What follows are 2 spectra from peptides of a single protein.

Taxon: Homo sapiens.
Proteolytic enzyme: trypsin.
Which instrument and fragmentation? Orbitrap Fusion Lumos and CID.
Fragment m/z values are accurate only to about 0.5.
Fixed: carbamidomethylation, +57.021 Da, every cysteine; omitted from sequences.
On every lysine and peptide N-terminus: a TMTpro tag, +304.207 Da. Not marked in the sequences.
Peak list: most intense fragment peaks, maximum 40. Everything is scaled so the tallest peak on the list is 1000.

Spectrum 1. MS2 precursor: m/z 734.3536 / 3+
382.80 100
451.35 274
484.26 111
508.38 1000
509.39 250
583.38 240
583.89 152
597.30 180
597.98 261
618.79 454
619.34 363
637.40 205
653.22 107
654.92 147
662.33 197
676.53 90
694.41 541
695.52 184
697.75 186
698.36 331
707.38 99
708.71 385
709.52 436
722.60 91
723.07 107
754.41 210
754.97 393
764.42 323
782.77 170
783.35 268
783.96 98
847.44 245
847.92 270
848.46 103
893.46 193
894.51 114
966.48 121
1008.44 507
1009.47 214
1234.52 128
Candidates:
1. TDGEGEDPECLGEGK	99%
Peak assignments:
- y(1), 451.35
- y(6)^2, 484.26
- y(2), 508.38
- y(2) iso1, 509.39
- y(8)^2, 597.30
- y(3), 637.40
- y(9)^2, 654.92
- y(4), 694.41
- y(4) iso1, 695.52
- b(10)^2, 697.75
- b(4), 707.38
- b(11)^2, 754.41
- b(5), 764.42
- b(12)^2, 782.77
- b(13)^2, 847.44
- b(6), 893.46
- b(6) iso1, 894.51
- b(7), 1008.44
- b(7) iso1, 1009.47
- b(9), 1234.52

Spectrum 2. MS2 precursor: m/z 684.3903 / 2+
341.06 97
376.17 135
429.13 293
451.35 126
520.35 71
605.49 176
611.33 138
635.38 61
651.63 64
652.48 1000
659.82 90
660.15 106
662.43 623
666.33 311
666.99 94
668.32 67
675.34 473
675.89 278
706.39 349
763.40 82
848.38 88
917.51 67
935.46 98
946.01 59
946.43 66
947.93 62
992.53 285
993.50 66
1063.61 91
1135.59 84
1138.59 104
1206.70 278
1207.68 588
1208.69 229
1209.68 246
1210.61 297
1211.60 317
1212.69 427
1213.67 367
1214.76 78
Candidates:
1. AGSGEGPGK	99%
Peak assignments:
- b(1), 376.17
- y(1), 451.35
- b(3), 520.35
- y(3), 605.49
- y(4), 662.43
- prec-H2O^2, 675.34
- b(5), 706.39
- b(6), 763.40
- y(6), 848.38
- y(7), 935.46
- y(8), 992.53
- y(8) iso1, 993.50

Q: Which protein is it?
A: Immunity-related GTPase family Q protein (IRGQ, Q8WZA9).

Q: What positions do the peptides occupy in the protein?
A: TDGEGEDPECLGEGK (331-345), AGSGEGPGK (380-388).

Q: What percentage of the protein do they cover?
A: Covered residues: 24/623 (4%).